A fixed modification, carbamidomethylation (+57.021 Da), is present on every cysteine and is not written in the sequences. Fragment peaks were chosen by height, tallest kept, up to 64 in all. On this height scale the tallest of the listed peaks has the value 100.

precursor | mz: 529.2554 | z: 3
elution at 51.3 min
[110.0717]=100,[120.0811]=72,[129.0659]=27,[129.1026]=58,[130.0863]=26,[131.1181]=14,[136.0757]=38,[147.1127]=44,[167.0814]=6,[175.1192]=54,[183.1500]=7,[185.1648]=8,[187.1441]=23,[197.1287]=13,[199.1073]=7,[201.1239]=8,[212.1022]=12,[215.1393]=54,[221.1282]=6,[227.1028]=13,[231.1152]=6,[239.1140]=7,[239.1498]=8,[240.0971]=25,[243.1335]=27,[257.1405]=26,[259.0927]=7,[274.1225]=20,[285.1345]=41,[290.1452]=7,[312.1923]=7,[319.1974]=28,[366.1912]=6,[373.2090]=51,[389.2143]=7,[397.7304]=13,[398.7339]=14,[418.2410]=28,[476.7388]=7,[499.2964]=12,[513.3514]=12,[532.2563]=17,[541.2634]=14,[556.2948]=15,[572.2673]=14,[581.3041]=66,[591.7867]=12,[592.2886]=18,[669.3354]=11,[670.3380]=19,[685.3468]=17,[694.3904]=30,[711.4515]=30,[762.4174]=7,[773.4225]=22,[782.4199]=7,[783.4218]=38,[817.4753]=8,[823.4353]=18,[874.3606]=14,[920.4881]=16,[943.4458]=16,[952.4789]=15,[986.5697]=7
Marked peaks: 120.08 (F immonium), 136.08 (Y immonium), 175.12 (y1), 239.11 (b2-H2O), 240.10 (b2-NH3), 290.15 (y2), 418.24 (y3), 476.74 (y7++), 532.26 (y8-H2O++), 541.26 (y8++), 581.30 (y4), 591.79 (y9++), 592.29 (y9++ M+1), 694.39 (y5), 823.44 (y6), 874.36 (b7-H2O), 952.48 (y7)
Best match: QQFTEEEIYKDR
Match confidence: confident, 99%
Lower-ranked matches: none close
Modifications: none
Elemental formula: C69H104N18O25
Theoretical neutral mass: 1584.7420 Da
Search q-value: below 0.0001

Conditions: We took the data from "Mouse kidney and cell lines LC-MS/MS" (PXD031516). Sample: Mus musculus. Sample details: genotype: wild type. Protein cleavage by trypsin. Acquired with HCD fragmentation.